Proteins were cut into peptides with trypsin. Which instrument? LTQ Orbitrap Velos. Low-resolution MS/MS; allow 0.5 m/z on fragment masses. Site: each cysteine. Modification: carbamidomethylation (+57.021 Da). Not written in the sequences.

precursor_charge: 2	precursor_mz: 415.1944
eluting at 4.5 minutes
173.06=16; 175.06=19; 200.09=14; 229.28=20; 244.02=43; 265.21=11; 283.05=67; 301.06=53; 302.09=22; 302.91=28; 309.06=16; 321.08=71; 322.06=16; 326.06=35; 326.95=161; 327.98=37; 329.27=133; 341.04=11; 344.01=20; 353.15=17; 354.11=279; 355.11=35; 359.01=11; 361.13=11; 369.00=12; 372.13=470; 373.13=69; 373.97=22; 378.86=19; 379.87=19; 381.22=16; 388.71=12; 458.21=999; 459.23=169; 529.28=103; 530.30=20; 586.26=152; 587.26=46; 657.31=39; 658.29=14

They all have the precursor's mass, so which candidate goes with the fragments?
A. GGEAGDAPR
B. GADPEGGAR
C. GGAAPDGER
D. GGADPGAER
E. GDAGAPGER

(E)
Looking at matched b and y ions, we get 6 for A, 5 for B, 3 for C, 4 for D and 13 for E.

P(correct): 0.99
Identified fragments: y(4) = 458.21; b(5) = 372.13; b(5)-H2O = 354.11; y(4) iso1 = 459.23; y(6) = 586.26; y(7)++ = 329.27; y(5) = 529.28; b(5) iso1 = 373.13; b(4)-H2O = 283.05; b(4) = 301.06; y(6) iso1 = 587.26; b(3) = 244.02; y(7) = 657.31; y(5) iso1 = 530.30; y(7) iso1 = 658.29